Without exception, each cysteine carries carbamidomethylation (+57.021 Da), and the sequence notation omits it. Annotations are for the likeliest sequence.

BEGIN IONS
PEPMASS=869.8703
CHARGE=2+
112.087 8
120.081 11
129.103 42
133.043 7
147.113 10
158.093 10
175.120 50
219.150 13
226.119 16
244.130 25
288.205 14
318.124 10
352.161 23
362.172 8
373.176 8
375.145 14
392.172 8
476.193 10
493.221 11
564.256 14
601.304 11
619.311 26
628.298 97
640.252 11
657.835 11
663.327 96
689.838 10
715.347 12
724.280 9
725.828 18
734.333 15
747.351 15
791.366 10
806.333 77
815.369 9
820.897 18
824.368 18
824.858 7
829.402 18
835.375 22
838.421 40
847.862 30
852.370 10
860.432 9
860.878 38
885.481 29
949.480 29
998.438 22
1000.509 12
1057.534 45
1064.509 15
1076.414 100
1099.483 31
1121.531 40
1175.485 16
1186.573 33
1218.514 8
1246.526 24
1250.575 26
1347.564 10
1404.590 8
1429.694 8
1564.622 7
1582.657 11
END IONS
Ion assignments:
ion	m/z
y1	175.120
y3	392.172
y4	493.221
y5	564.256
y6	663.327
y8	835.375
y9	998.438
y10	1099.483
y11^2	628.298
y13^2	734.333
b5	640.252
b9	1076.414
b10	1175.485
b11	1246.526
b12	1347.564
b13	1404.590
b14	1564.622
y1-NH3	158.093
y2-NH3	318.124
y3-NH3	375.145
y4-NH3	476.193
y13-NH3^2	725.828
b6-NH3	724.280
immonium R-NH3	112.087
immonium C(cam)	133.043
Peptide call: (pyro)-QCPDRTYGDVATGCR
Match probability: 0.99
Chemical formula: C69H107N23O26S2 | Theoretical neutral mass: 1737.7199 Da | Mass error: +3.5 ppm | Intensity explained: 44% | Cleavages seen: 11 of 14 | From protein: Laminin subunit beta-3 (LAMB3, Q13751) | Protein positions: 518-532 | Neutral mass: 1737.726 Da

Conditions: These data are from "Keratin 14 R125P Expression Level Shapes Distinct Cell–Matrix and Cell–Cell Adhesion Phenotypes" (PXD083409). The sample comes from Homo sapiens. The sample: material: integrin adhesion complexes from keratinocytes; time: 72 h culture; extract: DTBP-crosslinked integrin adhesion complex isolation, in-gel trypsin digestion. Proteins were digested with trypsin. Acquisition was done on Q Exactive HF.